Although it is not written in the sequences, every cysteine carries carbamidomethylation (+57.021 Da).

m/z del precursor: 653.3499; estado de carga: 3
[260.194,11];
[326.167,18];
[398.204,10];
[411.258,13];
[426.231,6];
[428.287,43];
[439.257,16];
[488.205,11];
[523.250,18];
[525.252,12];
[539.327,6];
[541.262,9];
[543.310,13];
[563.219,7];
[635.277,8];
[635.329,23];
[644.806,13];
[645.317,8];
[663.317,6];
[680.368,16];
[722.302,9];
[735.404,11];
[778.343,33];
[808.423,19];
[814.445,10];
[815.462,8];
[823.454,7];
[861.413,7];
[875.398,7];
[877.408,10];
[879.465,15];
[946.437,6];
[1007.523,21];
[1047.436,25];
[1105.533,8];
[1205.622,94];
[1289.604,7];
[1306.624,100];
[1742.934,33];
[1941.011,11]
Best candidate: QSPIDIVPTQAQHDPALK - 99%
Modified residues: none
Molecular formula: C86H140N24O28
Calculated monoisotopic mass: 1957.0269 Da
Intensity explained: 53%
Bonds covered: 12 of 17
Residues the ladder does not order: Q1-S2, I6-V7, P8-T9, P15-A16, L17-K18
Assigned peaks: 1205.622 y11, 428.287 y4, 1742.934 y16, 1007.523 y9, 808.423 y7, 326.167 int. PID, 523.250 b5-H2O, 680.368 y6, 879.465 y8, 411.258 y4-NH3, 543.310 y5, 260.194 y2, 735.404 b7-H2O, 814.445 y15-H2O++, 398.204 int. PTQA, 541.262 b5, 823.454 y15++, 663.317 int. PTQAQH, 426.231 b4

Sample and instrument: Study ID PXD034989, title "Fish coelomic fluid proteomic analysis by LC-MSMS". Digestion of the proteins employed trypsin. Instrument = timsTOF Pro.